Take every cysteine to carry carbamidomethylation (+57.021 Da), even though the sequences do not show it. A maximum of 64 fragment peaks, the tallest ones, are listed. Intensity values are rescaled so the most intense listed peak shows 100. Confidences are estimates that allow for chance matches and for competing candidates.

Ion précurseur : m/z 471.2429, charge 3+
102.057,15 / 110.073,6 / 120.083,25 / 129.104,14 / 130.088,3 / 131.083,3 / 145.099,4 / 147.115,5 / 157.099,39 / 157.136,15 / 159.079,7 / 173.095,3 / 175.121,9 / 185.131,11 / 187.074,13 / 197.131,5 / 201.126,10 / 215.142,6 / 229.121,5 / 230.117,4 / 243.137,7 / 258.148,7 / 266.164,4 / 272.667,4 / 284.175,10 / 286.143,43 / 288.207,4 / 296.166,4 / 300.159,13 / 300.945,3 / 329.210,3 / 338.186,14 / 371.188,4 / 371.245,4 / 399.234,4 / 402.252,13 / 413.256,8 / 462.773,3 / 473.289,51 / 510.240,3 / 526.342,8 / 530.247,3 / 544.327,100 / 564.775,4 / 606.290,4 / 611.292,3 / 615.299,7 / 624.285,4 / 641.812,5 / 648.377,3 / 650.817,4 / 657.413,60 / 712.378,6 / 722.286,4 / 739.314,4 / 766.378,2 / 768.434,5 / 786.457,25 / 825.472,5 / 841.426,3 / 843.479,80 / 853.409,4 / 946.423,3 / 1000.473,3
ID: KGQVLFDNGDYR
P(correct): 0.90
Elemental formula: C62H94N18O20
Precursor error: +12.5 ppm
Cleavages seen: 7 of 11
Fragment ions:
102.057,15 = ? / 110.073,6 = ? / 120.083,25 = imm. F / 129.104,14 = ? / 130.088,3 = ? / 131.083,3 = ? / 145.099,4 = ? / 147.115,5 = ? / 157.099,39 = ? / 157.136,15 = ? / 159.079,7 = ? / 173.095,3 = ? / 175.121,9 = y1 / 185.131,11 = ? / 187.074,13 = ? / 197.131,5 = ? / 201.126,10 = ? / 215.142,6 = ? / 229.121,5 = ? / 230.117,4 = ? / 243.137,7 = ? / 258.148,7 = ? / 266.164,4 = ? / 272.667,4 = ? / 284.175,10 = ? / 286.143,43 = ? / 288.207,4 = ? / 296.166,4 = ? / 300.159,13 = ? / 300.945,3 = ? / 329.210,3 = ? / 338.186,14 = y2 / 371.188,4 = ? / 371.245,4 = ? / 399.234,4 = ? / 402.252,13 = ? / 413.256,8 = b4 / 462.773,3 = ? / 473.289,51 = ? / 510.240,3 = y4 / 526.342,8 = b5 / 530.247,3 = ? / 544.327,100 = ? / 564.775,4 = ? / 606.290,4 = ? / 611.292,3 = ? / 615.299,7 = ? / 624.285,4 = y5 / 641.812,5 = ? / 648.377,3 = ? / 650.817,4 = ? / 657.413,60 = ? / 712.378,6 = ? / 722.286,4 = y6-NH3 / 739.314,4 = y6 / 766.378,2 = ? / 768.434,5 = ? / 786.457,25 = ? / 825.472,5 = ? / 841.426,3 = ? / 843.479,80 = ? / 853.409,4 = ? / 946.423,3 = ? / 1000.473,3 = ?
Another precursor seems to contribute: VGELAANIR (2+, m/z 471.78): 157.099 b2; 286.143 b3; 288.207 y2; 402.252 y3; 473.289 y4; 544.327 y5; 657.413 y6; 768.434 b8; 786.457 y7; 843.479 y8

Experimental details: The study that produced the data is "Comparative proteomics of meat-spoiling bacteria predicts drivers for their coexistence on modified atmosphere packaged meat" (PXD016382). Experimental condition: material: bacterial cells; medium: meat simulation medium; time: exponential growth phase. Enzymatic digestion was performed using trypsin. The instrument was Q Exactive HF-X, and the fragmentation method was HCD.